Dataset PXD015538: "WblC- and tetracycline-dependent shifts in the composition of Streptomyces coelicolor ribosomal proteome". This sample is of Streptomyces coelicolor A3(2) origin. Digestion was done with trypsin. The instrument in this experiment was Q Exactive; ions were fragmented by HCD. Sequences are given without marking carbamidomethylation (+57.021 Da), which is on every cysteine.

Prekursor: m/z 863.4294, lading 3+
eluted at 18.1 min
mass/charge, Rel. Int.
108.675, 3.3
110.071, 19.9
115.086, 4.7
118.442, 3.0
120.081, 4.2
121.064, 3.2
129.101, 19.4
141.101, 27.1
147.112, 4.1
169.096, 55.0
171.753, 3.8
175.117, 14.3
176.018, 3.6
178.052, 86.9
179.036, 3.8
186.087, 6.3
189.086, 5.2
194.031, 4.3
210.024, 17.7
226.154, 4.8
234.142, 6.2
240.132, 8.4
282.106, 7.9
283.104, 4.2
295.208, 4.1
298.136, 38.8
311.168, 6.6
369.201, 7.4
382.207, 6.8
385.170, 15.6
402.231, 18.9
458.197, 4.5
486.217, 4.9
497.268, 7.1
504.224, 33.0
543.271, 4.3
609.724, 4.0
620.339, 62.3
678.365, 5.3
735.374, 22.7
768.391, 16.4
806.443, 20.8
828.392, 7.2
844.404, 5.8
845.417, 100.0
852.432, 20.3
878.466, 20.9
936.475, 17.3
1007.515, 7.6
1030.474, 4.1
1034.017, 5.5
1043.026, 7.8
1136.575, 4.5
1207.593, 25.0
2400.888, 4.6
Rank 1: KPQQQSAPAAEAPKAEAPAAAAPAEST (90%)
Mods: none; Error: -8.3 ppm; Matched intensity: 34%; Cleavages seen: 7 of 26; Protein match: Small ribosomal subunit protein uS3 (rpsC, Q9L0D4); Protein's organism: Streptomyces coelicolor; Precursor neutral mass: 2587.266 Da; Peptide ends: one end was not made by the enzyme; Order taken from the database: K1-P2, Q3-A7, P8-A9, E11-A12, P13-A17, P18-A22, P23-T27
Explained peaks:
169.096: b3-NH3 2+
298.136: internal EAP
504.224: y5
1207.593: b12
852.432: b17 2+
936.475: b9
768.391: b7
385.170: internal PAES
240.132: internal APA
1043.026: b22 2+
1007.515: b10
497.268: internal PKAEA
382.207: internal PAAAA
311.168: internal APAA
1034.017: b22-H2O 2+
189.086: y2-H2O
486.217: y5-H2O
226.154: b2